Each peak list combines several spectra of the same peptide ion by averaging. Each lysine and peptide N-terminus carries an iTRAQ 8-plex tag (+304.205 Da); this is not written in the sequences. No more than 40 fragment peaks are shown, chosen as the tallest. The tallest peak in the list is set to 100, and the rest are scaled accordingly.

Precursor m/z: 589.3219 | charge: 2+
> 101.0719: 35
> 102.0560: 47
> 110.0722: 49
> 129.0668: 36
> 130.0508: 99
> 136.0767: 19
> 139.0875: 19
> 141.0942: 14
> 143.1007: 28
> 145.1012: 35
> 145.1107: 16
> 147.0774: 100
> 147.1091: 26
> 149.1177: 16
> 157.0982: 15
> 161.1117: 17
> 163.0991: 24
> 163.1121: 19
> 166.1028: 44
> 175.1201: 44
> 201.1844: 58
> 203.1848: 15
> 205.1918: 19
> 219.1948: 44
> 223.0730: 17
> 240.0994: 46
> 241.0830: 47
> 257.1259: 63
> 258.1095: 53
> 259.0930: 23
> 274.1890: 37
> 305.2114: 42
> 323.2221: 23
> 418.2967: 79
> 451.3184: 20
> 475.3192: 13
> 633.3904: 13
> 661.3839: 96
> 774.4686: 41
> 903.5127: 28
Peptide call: IGDALEQQ [high, 99%]
Modifications: only the fixed ones
Calculated monoisotopic mass: 1176.6293 Da
Matched intensity: 50%
Backbone bonds with an ion: 6 of 7
From protein: Periplasmic chaperone PpiD (ppiD, P0ADY1)
Species: Escherichia coli
Order not fixed by the main ion series: D3-A4
Peak labels: 147.08 [y1], 418.30 [b1], 475.32 [b2], 661.38 [b4], 774.47 [b5], 903.51 [b6], 129.07 [y1-H2O], 130.05 [y1-NH3], 257.13 [y2-H2O], 258.11 [y2-NH3], 633.39 [a4], 101.07 [imm(Q)], 102.06 [imm(E)], 305.21 [whole tag]

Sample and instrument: The sample under study is from Escherichia coli. Spectra were acquired by HCD fragmentation.